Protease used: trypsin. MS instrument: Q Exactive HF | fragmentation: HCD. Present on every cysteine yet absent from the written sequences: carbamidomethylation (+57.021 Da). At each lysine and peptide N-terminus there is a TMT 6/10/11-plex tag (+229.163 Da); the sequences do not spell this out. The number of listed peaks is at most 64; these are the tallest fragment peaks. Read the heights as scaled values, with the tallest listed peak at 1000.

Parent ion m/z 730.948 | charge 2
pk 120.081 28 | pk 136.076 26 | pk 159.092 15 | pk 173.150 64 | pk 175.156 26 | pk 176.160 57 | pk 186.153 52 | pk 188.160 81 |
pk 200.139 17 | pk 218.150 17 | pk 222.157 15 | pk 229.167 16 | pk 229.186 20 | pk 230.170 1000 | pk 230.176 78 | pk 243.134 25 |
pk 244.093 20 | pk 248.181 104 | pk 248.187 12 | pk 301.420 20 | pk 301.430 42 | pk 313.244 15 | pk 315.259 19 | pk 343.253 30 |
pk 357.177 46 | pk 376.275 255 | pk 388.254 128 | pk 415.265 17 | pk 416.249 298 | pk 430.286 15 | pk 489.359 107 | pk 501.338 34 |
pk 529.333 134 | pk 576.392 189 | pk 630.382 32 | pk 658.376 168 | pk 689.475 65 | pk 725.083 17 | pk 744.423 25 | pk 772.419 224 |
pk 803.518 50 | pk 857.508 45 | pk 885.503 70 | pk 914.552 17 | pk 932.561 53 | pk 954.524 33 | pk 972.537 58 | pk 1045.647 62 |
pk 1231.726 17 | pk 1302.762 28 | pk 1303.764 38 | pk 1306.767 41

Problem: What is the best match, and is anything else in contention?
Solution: WLENISLK, probability 99%

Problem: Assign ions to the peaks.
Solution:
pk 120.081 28 [none] | pk 136.076 26 [none] | pk 159.092 15 [imm. W] | pk 173.150 64 [none] | pk 175.156 26 [none] | pk 176.160 57 [none] | pk 186.153 52 [none] | pk 188.160 81 [none] |
pk 200.139 17 [none] | pk 218.150 17 [none] | pk 222.157 15 [none] | pk 229.167 16 [none] | pk 229.186 20 [none] | pk 230.170 1000 [intact tag] | pk 230.176 78 [none] | pk 243.134 25 [internal-LE] |
pk 244.093 20 [internal-EN] | pk 248.181 104 [none] | pk 248.187 12 [none] | pk 301.420 20 [none] | pk 301.430 42 [none] | pk 313.244 15 [none] | pk 315.259 19 [none] | pk 343.253 30 [none] |
pk 357.177 46 [internal-LEN] | pk 376.275 255 [y1] | pk 388.254 128 [a1] | pk 415.265 17 [none] | pk 416.249 298 [b1] | pk 430.286 15 [none] | pk 489.359 107 [y2] | pk 501.338 34 [a2] |
pk 529.333 134 [b2] | pk 576.392 189 [y3] | pk 630.382 32 [a3] | pk 658.376 168 [b3] | pk 689.475 65 [y4] | pk 725.083 17 [none] | pk 744.423 25 [a4] | pk 772.419 224 [b4] |
pk 803.518 50 [y5] | pk 857.508 45 [a5] | pk 885.503 70 [b5] | pk 914.552 17 [y6-H2O] | pk 932.561 53 [y6] | pk 954.524 33 [b6-H2O] | pk 972.537 58 [b6] | pk 1045.647 62 [y7] |
pk 1231.726 17 [none] | pk 1302.762 28 [none] | pk 1303.764 38 [none] | pk 1306.767 41 [none]